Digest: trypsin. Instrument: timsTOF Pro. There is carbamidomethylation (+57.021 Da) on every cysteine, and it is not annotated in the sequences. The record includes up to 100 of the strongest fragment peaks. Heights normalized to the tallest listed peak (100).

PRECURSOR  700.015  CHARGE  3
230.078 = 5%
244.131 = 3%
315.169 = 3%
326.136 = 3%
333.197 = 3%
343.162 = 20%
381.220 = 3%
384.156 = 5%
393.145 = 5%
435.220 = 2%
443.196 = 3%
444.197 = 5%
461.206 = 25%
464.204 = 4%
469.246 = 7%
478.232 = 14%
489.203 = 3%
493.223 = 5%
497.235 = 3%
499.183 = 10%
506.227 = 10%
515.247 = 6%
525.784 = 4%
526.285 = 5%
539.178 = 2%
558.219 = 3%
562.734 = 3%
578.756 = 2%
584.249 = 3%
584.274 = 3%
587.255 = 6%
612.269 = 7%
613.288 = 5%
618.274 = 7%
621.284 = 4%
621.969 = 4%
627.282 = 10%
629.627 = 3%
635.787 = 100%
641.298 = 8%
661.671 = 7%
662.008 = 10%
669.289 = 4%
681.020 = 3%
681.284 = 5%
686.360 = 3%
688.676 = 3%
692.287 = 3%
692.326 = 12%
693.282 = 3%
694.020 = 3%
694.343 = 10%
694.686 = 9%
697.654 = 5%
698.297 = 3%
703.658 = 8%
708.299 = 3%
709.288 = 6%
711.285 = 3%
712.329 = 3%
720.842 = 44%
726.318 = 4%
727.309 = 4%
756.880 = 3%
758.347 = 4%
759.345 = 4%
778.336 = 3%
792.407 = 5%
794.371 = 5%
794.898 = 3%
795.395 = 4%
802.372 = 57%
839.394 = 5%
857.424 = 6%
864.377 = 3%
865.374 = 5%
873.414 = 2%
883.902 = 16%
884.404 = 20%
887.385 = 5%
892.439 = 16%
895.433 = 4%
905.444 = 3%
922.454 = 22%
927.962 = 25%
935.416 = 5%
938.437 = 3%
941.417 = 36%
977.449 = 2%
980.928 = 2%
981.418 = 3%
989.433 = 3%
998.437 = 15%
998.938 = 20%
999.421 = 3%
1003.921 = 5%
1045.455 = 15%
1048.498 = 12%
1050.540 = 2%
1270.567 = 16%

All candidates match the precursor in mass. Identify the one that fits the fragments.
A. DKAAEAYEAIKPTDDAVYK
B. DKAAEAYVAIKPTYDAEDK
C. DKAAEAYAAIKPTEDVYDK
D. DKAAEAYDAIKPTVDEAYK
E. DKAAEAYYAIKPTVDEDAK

D
Match counts for b and y ions: 7 for A, 7 for B, 7 for C, 15 for D and 7 for E.

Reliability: 99%
Annotation:
b2	244.131
b3	315.169
y3	381.220
y4-NH3	493.223
b5-H2O	497.235
b5	515.247
y9²⁺	525.784
y9²⁺ 13C	526.285
parent-H2O³⁺	694.020
parent-NH3³⁺	694.343
y13²⁺	756.880
y14²⁺	792.407
b15²⁺	794.898
b15²⁺ 13C	795.395
b8	864.377
y16²⁺	892.439
y8	922.454
y17²⁺	927.962
b9	935.416
b10	1048.498
y9	1050.540